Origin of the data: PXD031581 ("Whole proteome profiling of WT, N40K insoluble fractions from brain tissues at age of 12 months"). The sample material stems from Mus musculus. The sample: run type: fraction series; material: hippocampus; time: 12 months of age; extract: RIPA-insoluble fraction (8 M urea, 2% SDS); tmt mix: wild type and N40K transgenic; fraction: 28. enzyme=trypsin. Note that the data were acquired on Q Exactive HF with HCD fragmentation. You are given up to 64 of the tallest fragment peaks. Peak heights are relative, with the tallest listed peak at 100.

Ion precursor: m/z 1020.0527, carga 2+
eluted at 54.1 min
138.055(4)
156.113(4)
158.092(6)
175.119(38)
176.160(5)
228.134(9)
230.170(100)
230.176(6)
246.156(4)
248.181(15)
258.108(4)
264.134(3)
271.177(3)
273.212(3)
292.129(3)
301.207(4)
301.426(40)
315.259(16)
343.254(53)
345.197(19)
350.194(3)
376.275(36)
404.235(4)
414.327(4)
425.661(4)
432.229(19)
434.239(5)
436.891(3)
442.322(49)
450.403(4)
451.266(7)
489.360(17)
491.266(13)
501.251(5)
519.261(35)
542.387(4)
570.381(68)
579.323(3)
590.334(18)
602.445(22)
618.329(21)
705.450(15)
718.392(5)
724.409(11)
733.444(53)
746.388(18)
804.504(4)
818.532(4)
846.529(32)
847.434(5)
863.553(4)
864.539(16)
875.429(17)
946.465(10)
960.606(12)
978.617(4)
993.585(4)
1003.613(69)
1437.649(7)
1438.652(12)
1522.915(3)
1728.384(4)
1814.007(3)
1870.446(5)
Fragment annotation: 376.275 y1 | 489.360 y2 | 602.445 y3 | 804.504 y5 | 345.197 b1 | 432.229 b2 | 519.261 b3 | 618.329 b4 | 746.388 b5 | 875.429 b6 | 946.465 b7 | 1437.649 b12 | 501.251 b3-H2O | 404.235 a2 | 491.266 a3 | 590.334 a4 | 718.392 a5 | 847.434 a6 | 230.170 whole tag | 1438.652 b12 iso1
What it could be:
1. (tmt)-DSSVQEATSTSDILK(tmt) (prob. 0.99)
Mods: a TMT 6/10/11-plex tag on the N-terminus and a TMT 6/10/11-plex tag on K15
Molecular formula: C80[13C]8H149N19[15N]2O33
Theoretical neutral mass: 2038.0836 Da
Error: +3.6 ppm
Backbone bonds with an ion: 11 of 14
Protein match: Serine/arginine repetitive matrix protein 1 (Srrm1, Q52KI8)
Location: 232-246
Species: Mus musculus
Neutral mass: 2038.091 Da
Order taken from the database: T8-T10, S11-D12